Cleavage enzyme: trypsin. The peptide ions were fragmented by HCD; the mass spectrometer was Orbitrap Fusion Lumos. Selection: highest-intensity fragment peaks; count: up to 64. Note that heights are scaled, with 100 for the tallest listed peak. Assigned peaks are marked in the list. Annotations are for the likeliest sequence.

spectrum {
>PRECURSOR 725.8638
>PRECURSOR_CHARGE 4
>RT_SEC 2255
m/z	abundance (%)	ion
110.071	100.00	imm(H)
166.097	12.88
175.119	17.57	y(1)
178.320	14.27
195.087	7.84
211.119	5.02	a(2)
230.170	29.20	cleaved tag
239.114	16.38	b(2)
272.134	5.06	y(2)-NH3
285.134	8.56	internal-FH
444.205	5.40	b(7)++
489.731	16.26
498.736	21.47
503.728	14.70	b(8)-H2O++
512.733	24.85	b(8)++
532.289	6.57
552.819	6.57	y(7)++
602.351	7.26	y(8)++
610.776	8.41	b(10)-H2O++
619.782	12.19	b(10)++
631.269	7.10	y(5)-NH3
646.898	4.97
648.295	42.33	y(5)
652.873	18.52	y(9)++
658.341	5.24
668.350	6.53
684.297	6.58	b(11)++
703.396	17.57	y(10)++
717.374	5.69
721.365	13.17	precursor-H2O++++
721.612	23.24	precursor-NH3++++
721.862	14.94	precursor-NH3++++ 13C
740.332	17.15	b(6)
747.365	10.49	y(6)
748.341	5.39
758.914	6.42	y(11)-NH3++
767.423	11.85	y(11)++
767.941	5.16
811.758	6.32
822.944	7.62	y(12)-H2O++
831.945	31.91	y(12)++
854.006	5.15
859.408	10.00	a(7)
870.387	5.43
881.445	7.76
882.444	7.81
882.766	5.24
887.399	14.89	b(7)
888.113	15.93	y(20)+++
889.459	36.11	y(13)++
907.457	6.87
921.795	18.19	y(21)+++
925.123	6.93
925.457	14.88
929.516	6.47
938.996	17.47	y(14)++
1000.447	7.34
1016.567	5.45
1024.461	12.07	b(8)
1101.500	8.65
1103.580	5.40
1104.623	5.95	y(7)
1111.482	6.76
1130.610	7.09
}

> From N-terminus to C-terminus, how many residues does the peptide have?
A total of 22 residues.

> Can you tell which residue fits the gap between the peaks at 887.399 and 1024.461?
Observed 137.062, residue mass 137.059, matched to histidine (H).

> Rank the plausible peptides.
HTTERDFHVDEQTTVK[TMT6plex]VPMMNR
Conf.: 99%